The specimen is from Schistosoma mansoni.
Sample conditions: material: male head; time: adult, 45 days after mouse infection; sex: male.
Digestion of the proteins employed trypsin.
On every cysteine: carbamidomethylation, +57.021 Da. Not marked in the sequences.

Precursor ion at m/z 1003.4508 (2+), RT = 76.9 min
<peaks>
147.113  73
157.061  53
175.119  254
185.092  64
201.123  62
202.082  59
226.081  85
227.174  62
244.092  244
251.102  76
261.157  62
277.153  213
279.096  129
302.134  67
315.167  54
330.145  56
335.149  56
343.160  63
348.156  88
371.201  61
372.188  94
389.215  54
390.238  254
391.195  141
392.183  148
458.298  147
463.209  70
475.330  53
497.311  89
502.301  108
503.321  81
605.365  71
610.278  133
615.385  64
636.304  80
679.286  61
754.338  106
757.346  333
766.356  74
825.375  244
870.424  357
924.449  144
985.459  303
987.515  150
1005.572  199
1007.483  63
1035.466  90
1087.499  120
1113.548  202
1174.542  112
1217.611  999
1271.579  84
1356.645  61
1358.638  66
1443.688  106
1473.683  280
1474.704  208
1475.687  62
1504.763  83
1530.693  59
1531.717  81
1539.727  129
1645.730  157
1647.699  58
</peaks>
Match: SSSVDSSNEKDIFFQCR
Estimated confidence: firm, 99%
Other possibilities: none
Monoisotopic mass: 2004.8847 Da
Bond coverage: 12 of 16
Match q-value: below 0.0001
Residues the ladder does not order: S1-V4, N8-E9
Annotated peaks: b2-18 at 157.061, y1 at 175.119, b3-18 at 244.092, int(SVD) at 302.134, y2 at 335.149, b4-18 at 343.160, int(NEK) at 372.188, y3 at 463.209, y4 at 610.278, y5 at 757.346, y6 at 870.424, y7 at 985.459, y8 at 1113.548, y10 at 1356.645, y11 at 1443.688, y12 at 1530.693, y13 at 1645.730